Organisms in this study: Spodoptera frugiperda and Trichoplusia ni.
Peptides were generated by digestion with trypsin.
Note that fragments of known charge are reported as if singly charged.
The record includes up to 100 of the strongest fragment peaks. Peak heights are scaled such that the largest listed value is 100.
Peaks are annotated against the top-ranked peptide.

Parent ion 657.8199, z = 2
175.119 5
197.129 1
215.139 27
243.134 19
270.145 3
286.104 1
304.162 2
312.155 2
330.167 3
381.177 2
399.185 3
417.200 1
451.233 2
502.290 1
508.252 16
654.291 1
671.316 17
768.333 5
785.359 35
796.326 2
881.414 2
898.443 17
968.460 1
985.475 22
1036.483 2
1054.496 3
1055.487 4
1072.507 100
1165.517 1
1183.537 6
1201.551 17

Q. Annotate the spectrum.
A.
m/z 175.119: y1
m/z 304.162: y2
m/z 451.233: y3
m/z 508.252: y4
m/z 671.316: y5
m/z 785.359: y6
m/z 898.443: y7
m/z 985.475: y8
m/z 1072.507: y9
m/z 1201.551: y10
m/z 243.134: b2
m/z 330.167: b3
m/z 417.200: b4
m/z 654.291: y5-NH3
m/z 768.333: y6-NH3
m/z 881.414: y7-NH3
m/z 1054.496: y9-H2O
m/z 1055.487: y9-NH3
m/z 1183.537: y10-H2O
m/z 312.155: b3-H2O
m/z 399.185: b4-H2O
m/z 215.139: a2

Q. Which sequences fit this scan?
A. LESSLNYGFER - secure

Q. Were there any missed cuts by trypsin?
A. None present.

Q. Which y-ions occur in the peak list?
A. y1, y2, y3, y4, y5, y6, y7, y8, y9 and y10.

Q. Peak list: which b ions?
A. b2, b3 and b4.